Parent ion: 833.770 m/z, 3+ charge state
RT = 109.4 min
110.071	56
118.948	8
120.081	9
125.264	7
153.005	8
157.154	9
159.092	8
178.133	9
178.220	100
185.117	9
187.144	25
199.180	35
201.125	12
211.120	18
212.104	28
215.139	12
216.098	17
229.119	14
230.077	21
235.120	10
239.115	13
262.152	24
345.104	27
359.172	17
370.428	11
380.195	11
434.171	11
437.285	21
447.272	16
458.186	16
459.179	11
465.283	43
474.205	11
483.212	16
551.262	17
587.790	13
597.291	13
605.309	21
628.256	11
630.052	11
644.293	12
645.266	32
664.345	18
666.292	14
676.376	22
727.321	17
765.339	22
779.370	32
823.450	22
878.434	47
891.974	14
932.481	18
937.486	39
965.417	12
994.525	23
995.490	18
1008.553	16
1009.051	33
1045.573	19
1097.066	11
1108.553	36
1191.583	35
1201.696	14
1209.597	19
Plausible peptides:
- IITHPNFNGNTLDNDIM(+15.99)LIKLS 0.80
Fragment ions: 110.071 = H immonium; 465.283 = b4; 937.486 = b8; 1108.553 = b10; 199.180 = a2; 1191.583 = b11-H2O; 345.104 = DND internal; 994.525 = b9; 823.450 = b7; 676.376 = b6; 605.309 = b11^2; 437.285 = a4; 1209.597 = b11; 1045.573 = y9-NH3; 359.172 = PNF internal; 447.272 = b4-H2O; 458.186 = LDND internal; 201.125 = y2-H2O; 120.081 = F immonium

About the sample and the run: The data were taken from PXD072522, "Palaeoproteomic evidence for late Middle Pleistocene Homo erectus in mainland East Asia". Experimental condition: method: data-dependent acquisition. Proteolytic enzyme: trypsin. Method used for fragmentation: HCD.